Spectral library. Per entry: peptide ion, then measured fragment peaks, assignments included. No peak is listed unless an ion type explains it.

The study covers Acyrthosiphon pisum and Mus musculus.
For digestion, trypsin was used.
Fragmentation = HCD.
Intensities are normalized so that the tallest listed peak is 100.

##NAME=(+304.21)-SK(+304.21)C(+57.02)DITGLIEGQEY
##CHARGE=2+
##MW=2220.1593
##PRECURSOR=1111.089
MZ | RA | assignment
----- | ----- | -----
136.076 | 11 | imm Y
182.081 | 10 | y1
293.113 | 15 | y2-H2O
297.120 | 9 | int EGQ-H2O
305.215 | 12 | tag ion
315.130 | 10 | int EGQ
392.247 | 9 | b1
421.172 | 5 | y3-H2O
444.173 | 3 | int EGQE
676.878 | 5 | b7-H2O 2+
677.380 | 6 | b7-H2O 2+ isotope
685.884 | 48 | b7 2+
686.385 | 63 | b7 2+ isotope
742.425 | 61 | b8 2+
742.927 | 100 | b8 2+ isotope
798.968 | 22 | b9 2+
824.548 | 6 | b2
863.489 | 12 | b10 2+
892.001 | 7 | b11 2+
892.502 | 14 | b11 2+ isotope
956.030 | 3 | b12 2+
1099.607 | 23 | b4
1212.695 | 7 | b5
1213.698 | 7 | b5 isotope
1313.740 | 5 | b6
1314.743 | 8 | b6 isotope
1370.763 | 8 | b7
1371.766 | 11 | b7 isotope
1455.848 | 5 | a8
1456.852 | 8 | a8 isotope
1483.847 | 10 | b8
1484.848 | 17 | b8 isotope
1596.926 | 4 | b9
1597.930 | 7 | b9 isotope
Chance of being right: 99%

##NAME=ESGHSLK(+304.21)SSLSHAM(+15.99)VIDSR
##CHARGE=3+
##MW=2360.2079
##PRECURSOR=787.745
MZ | RA | assignment
----- | ----- | -----
110.071 | 43 | imm H
158.092 | 4 | y1-NH3
175.119 | 16 | y1
245.124 | 4 | y2-NH3
262.151 | 100 | y2
305.215 | 8 | tag ion
377.178 | 6 | y3
383.168 | 8 | a4
393.152 | 7 | b4-H2O
411.163 | 10 | b4
480.184 | 11 | b5-H2O
490.262 | 5 | y4
498.195 | 9 | b5
513.289 | 10 | b7-H2O 2+
522.294 | 8 | b7 2+
556.805 | 4 | b8-H2O 2+
589.331 | 7 | y5
593.268 | 7 | b6-H2O
600.321 | 6 | b9-H2O 2+
611.279 | 5 | b6
633.426 | 5 | int SLK(+304.21)
656.862 | 5 | b10-H2O 2+
665.868 | 3 | b10 2+
672.368 | 12 | y6-CH4SO
700.379 | 5 | b11-H2O 2+
709.386 | 3 | b11 2+
736.365 | 4 | y6
743.405 | 20 | y7-CH4SO
766.410 | 10 | precursor-CH4SO 3+
766.745 | 21 | precursor-CH4SO 3+ isotope
768.909 | 5 | b12-H2O 2+
781.739 | 4 | precursor-H2O 3+
782.075 | 8 | precursor-NH3 3+
807.404 | 6 | y7
843.976 | 7 | y13-CH4SO 2+
875.974 | 4 | y13 2+
880.464 | 10 | y8-CH4SO
944.461 | 4 | y8
967.496 | 20 | y9-CH4SO
1031.495 | 8 | y9
1042.034 | 4 | b17-NH3 2+
1050.539 | 3 | b17 2+
1051.042 | 5 | b17 2+ isotope
1080.582 | 7 | y10-CH4SO
1167.614 | 8 | y11-CH4SO
1254.645 | 15 | y12-CH4SO
1318.643 | 5 | y12
Chance of being right: 99%